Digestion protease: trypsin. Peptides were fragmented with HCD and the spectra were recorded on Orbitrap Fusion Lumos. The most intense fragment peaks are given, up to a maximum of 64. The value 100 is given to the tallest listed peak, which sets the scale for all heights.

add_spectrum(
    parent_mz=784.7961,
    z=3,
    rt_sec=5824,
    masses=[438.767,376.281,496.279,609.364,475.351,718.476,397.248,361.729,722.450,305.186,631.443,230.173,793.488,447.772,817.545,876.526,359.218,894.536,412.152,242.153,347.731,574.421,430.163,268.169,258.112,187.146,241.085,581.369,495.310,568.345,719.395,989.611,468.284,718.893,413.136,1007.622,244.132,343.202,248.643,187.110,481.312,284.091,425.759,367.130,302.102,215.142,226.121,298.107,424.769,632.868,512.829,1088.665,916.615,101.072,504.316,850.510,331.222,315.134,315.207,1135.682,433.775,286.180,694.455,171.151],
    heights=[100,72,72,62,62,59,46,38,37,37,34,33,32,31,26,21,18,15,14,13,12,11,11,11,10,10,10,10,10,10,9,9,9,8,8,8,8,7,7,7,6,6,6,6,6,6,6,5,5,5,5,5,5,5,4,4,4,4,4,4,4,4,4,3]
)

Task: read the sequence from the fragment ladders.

Taking the precursor at m/z 784.7961 with its charge of 3+, we get a neutral mass of 2351.366 Da.

y ladder from the C-terminus, baseline water + proton = 19.018:
y1 376.281: +357.263 = K(+229.16)
y2 475.351: +99.070 = V
y3 574.421: +99.070 = V
y4 631.443: +57.022 = G
y5 718.476: +87.033 = S
y6 817.545: +99.069 = V
y7 916.615: +99.070 = V
y9 1088.665: +172.050 = possibly D + G
The gap from the last y ion to the whole peptide (MH+) is 1263.71, which corresponds to an unresolved gap

b series | from N-terminus | start H+ (1.007):
b1 359.218: +358.211 = E with the terminal +229.16
b2 496.279: +137.061 = H
b3 609.364: +113.085 = L/I
b4 722.450: +113.086 = L/I
b5 793.488: +71.038 = A
b6 894.536: +101.048 = T
b7 1007.622: +113.086 = L/I
b8 1135.682: +128.060 = Q

From b 1135.682, y 1088.665 and the neutral mass: 129.03 = E

Combined: (tmt)-EHLLATLQE<172.050>VVSGVVK(tmt). These steps give only the mass of each gap. Leu and Ile weigh the same, so both are written L.

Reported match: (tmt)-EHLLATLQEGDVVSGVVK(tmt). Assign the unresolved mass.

172.050 Da is GD, whose residues add up to 172.048.
The whole peptide comes to 2351.347 Da, against 2351.366 measured.

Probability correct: 0.99
Labelled peaks:
376.281 → y1
475.351 → y2
574.421 → y3
631.443 → y4
718.476 → y5
817.545 → y6
916.615 → y7
1088.665 → y9
359.218 → b1
496.279 → b2
248.643 → b2^2+
609.364 → b3
305.186 → b3^2+
722.450 → b4
361.729 → b4^2+
793.488 → b5
397.248 → b5^2+
894.536 → b6
447.772 → b6^2+
1007.622 → b7
504.316 → b7^2+
1135.682 → b8
568.345 → b8^2+
632.868 → b9^2+
718.893 → b11^2+
876.526 → b6-18
438.767 → b6-18^2+
989.611 → b7-18
495.310 → b7-18^2+
331.222 → a1
468.284 → a2
581.369 → a3
694.455 → a4
187.110 → int(VS)
187.146 → int(TL-28)
215.142 → int(TL)
226.121 → int(VSG-18)
242.153 → int(LQ)
244.132 → int(VSG)
258.112 → int(QE)
268.169 → int(LAT-18)
284.091 → int(EGD-18)
286.180 → int(LAT)
302.102 → int(EGD)
315.134 → int(QEG)
343.202 → int(TLQ)
430.163 → int(QEGD)
101.072 → imm(Q)
230.173 → tag ion
719.395 → b11^2+ M+1